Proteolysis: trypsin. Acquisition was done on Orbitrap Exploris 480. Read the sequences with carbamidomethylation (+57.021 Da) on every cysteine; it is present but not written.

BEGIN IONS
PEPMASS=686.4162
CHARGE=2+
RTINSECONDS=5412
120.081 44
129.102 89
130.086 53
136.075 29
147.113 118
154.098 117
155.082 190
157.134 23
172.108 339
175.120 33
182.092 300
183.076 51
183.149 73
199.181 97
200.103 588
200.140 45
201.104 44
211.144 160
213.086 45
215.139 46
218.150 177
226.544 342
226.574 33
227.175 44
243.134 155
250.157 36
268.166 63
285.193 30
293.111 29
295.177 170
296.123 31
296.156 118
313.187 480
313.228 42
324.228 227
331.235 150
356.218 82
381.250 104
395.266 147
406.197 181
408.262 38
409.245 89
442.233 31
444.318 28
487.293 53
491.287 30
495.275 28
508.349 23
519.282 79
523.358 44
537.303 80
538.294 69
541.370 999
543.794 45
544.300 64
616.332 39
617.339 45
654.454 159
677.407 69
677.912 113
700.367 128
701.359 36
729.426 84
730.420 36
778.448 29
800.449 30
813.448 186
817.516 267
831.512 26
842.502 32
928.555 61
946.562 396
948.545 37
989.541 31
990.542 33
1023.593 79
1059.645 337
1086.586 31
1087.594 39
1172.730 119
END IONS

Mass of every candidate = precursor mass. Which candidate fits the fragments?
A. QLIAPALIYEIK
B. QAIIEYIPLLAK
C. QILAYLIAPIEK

It is B, QAIIEYIPLLAK.

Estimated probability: 99%
Ions assigned:
ion	m/z
y1-H2O	129.10
y1-NH3	130.09
immonium Y	136.08
y1	147.11
a2	172.11
b2-H2O	182.09
b2-NH3	183.08
internal IP-CO	183.15
internal II-CO	199.18
b2	200.10
y2-H2O	200.14
b2 isotope	201.10
internal IP	211.14
internal IE-CO	215.14
y2	218.15
internal II	227.18
internal IE	243.13
a3	285.19
internal EY	293.11
b3-H2O	295.18
b3	313.19
internal IPL	324.23
y3	331.24
internal IIE	356.22
internal PLLA	395.27
internal IEY	406.20
b4-H2O	408.26
b4-NH3	409.25
y4	444.32
internal YIPL	487.29
internal IIEY	519.28
b5-H2O	537.30
y5	541.37
y6	654.45
precursor-H2O++	677.41
precursor-H2O++ isotope	677.91
b6-H2O	700.37
b7-H2O	813.45
y7	817.52
y8-H2O	928.56
y8	946.56
b9-H2O	1023.59
y9	1059.65
y10	1172.73